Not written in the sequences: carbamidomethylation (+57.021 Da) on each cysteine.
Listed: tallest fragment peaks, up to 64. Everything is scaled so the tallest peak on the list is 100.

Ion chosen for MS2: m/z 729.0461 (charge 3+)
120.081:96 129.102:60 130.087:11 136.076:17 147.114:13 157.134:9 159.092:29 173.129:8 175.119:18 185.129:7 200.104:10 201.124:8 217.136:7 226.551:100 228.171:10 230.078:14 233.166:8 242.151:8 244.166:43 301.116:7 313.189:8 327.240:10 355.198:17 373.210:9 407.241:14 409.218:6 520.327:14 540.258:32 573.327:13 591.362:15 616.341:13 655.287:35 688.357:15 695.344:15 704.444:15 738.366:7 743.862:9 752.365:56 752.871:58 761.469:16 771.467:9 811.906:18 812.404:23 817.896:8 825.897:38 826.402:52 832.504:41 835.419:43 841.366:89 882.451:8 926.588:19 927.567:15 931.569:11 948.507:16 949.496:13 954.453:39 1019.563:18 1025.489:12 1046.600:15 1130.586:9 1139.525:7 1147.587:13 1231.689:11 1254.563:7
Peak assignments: 129.102 a2, 136.076 imm. Y, 159.092 imm. W, 175.119 y1, 242.151 internal ALG, 301.116 internal DNA, 313.189 internal ALGA, 407.241 b4, 409.218 y3, 520.327 b5, 540.258 y4, 591.362 b6, 616.341 b13^2, 655.287 y5, 704.444 b7, 761.469 b8, 832.504 b9, 841.366 y6, 931.569 b10, 954.453 y7, 1025.489 y8, 1046.600 b11, 1139.525 y9, 1231.689 b13, 1254.563 y10
Possible identities:
1. GVIHIALGAVDNALWDMYAR, 99%
PTMs: none
Theoretical neutral mass: 2184.1150 Da
Cleavages seen: 15 of 19
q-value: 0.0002
Protein: L-fuconate dehydratase (FOMPIDRAFT_1056027, S8DII5)
Location: 106-125
Precursor neutral mass: 2184.116 Da

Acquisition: Sample species: Fomitopsis pinicola. Peptides were generated by digestion with trypsin. Data were collected on Orbitrap Exploris 480.